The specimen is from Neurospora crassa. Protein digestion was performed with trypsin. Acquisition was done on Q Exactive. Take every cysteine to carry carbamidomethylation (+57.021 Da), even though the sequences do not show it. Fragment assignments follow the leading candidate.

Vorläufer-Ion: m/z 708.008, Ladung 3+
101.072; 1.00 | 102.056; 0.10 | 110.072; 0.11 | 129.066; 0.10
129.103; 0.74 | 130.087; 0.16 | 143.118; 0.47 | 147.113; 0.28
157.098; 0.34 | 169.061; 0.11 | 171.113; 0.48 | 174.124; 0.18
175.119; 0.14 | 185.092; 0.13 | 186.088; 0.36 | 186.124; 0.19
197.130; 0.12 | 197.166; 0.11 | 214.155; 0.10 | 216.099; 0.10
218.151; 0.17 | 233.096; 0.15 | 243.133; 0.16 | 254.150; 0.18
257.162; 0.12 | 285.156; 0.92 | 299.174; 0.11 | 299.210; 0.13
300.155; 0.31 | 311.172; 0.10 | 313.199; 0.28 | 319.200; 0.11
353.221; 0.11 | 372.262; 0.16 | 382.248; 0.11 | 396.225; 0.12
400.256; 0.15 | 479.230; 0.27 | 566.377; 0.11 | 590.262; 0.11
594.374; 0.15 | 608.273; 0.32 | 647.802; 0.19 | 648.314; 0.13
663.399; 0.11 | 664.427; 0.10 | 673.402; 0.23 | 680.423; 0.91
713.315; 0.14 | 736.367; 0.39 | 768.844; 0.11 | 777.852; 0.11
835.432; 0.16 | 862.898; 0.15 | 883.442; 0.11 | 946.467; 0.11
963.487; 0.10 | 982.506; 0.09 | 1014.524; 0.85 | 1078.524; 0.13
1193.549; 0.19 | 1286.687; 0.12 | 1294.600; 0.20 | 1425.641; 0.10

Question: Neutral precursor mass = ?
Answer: 2121.002 Da, found by subtracting 1.00728 from the m/z and multiplying the difference by 3.

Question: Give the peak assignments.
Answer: 147.113 y1+ | 218.151 y2+ | 319.200 y3+ | 479.230 y4+ | 608.273 y5+ | 736.367 y6+ | 835.432 y7+ | 963.487 y8+ | 1078.524 y9+ | 1193.549 y10+ | 1294.600 y11+ | 647.802 y11++ | 1425.641 y12+ | 713.315 y12++ | 777.852 y13++ | 862.898 y15++ | 157.098 b2+ | 285.156 b3+ | 130.087 y1-NH3+ | 590.262 y5-H2O+ | 946.467 y8-NH3+ | 768.844 y13-H2O++ | 129.103 a2+ | 257.162 a3+ | 299.174 int(GQL) | 300.155 int(GLE) | 101.072 immonium Q | 102.056 immonium E

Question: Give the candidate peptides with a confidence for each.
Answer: {"VGQLGLEMTDDQVKECTAK": "very high, 99%"}

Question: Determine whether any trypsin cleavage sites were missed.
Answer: 1 in total, after K14.

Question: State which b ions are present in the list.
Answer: b2 and b3.